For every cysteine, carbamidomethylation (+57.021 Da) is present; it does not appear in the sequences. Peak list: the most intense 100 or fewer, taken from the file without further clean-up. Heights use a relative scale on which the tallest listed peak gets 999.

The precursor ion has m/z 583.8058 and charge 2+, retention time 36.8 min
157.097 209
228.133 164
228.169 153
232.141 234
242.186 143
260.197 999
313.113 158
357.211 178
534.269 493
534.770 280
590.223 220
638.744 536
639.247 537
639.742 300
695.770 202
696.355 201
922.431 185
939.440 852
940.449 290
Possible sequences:
  VKENSYADIK, almost certain
Modifications: none | Elemental formula: C51H83N13O18 | Calculated monoisotopic mass: 1165.5979 Da | Precursor error: -0.7 ppm | Protein: Outer membrane porin F (oprF, P13794) | Residues: 251-260 | Species: Pseudomonas aeruginosa | Neutral mass: 1165.597 Da
What each peak is: 228.169 b2; 242.186 y2-H2O; 260.197 y2; 357.211 b3; 534.269 y9 2+; 534.770 y9 2+ M+1; 696.355 y6; 939.440 y8; 940.449 y8 M+1

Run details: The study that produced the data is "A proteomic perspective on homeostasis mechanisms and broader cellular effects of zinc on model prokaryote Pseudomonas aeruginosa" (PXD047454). Origin (species): Pseudomonas aeruginosa PAO1. Recorded for this sample: material: cells; medium: M9 minimal medium; time: 16 h (mid-log phase). Peptides were produced with trypsin as the protease. Analysis was carried out on Q Exactive.